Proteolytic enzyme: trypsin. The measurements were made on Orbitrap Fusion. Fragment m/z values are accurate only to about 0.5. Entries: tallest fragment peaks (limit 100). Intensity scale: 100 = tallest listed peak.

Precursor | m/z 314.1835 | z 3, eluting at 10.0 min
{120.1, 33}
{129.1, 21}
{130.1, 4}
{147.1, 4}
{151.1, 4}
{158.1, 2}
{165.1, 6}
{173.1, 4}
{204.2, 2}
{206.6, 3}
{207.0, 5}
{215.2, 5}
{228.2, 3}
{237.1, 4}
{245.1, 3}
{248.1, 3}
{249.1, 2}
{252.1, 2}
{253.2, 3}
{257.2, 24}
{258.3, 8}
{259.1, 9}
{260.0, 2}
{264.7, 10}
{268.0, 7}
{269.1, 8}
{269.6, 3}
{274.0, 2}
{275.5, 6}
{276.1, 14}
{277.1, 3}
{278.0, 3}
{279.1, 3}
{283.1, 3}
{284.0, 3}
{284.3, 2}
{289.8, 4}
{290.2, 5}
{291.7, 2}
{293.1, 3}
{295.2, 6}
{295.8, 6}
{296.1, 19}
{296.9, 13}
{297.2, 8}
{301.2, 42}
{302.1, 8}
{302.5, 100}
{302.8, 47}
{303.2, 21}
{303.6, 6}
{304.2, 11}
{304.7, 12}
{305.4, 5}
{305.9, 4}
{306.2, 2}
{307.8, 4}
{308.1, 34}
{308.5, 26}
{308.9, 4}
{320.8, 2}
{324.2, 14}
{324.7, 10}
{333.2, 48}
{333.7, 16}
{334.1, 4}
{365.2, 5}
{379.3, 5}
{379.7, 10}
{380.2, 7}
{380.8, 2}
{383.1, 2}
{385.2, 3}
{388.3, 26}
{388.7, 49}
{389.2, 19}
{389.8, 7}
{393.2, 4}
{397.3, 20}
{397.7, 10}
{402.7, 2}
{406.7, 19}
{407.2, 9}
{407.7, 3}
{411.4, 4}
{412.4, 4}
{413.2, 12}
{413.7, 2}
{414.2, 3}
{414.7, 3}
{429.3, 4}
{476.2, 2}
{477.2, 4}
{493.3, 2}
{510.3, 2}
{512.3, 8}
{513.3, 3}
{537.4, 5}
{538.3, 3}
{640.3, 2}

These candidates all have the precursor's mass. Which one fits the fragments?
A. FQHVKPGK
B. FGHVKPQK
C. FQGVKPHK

A. Ion types: b and y; matched: 16 for A, 5 for B and 8 for C.

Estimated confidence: 0.99
Assignments:
- y(1), 147.1
- y(3), 301.2
- y(4), 429.3
- y(5)++, 264.7
- y(6)++, 333.2
- y(7)++, 397.3
- b(2), 276.1
- b(3), 413.2
- b(4), 512.3
- b(5), 640.3
- y(1)-H2O, 129.1
- b(2)-NH3, 259.1
- precursor-H2O+++, 308.1
- immonium F, 120.1
- b(4) isotope, 513.3